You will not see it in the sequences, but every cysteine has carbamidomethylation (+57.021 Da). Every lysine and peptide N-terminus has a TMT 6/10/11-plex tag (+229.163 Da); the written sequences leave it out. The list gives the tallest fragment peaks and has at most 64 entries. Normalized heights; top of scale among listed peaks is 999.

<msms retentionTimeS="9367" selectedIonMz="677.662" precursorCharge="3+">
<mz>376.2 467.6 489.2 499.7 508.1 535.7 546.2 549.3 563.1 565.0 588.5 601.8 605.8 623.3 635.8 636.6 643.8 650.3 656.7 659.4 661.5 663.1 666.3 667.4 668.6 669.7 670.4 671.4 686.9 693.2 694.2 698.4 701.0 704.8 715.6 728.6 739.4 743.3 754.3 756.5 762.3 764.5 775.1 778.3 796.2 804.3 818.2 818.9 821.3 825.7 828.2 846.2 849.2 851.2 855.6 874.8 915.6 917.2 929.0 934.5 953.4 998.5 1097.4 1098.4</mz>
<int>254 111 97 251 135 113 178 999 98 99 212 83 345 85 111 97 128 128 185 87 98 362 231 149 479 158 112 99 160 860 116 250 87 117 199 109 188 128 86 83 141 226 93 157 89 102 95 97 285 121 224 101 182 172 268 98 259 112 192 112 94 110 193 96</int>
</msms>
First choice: IDDMM[+15.9949]FVLQGQWM[+15.9949]R (confidence 60%); or IDDM[+15.9949]MFVLQGQWM[+15.9949]R (confidence 35%)
Positional isomers that this scan does not fully resolve.
Protein match: Cytochrome b-c1 complex subunit 1, mitochondrial (UQCRC1, P31930)
Protein positions: 365-378
Protein's organism: Homo sapiens
Precursor neutral mass: 2029.964 Da
Marked peaks (best match): 508.1 is y3, 693.2 is y5, 821.3 is y6, 467.6 is y7 2+, 851.2 is b5, 1097.4 is b7, 549.3 is b7 2+, 605.8 is b8 2+, 698.4 is b10 2+, 762.3 is b11 2+, 855.6 is b12 2+, 929.0 is b13 2+, 694.2 is y5 isotope, 1098.4 is b7 isotope

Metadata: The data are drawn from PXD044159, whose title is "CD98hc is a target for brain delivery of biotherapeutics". The sample under study is from Homo sapiens. Digested with trypsin. The fragmentation method was CID, and the measurements were made on Orbitrap Fusion. Fragment tolerance: 0.5 m/z.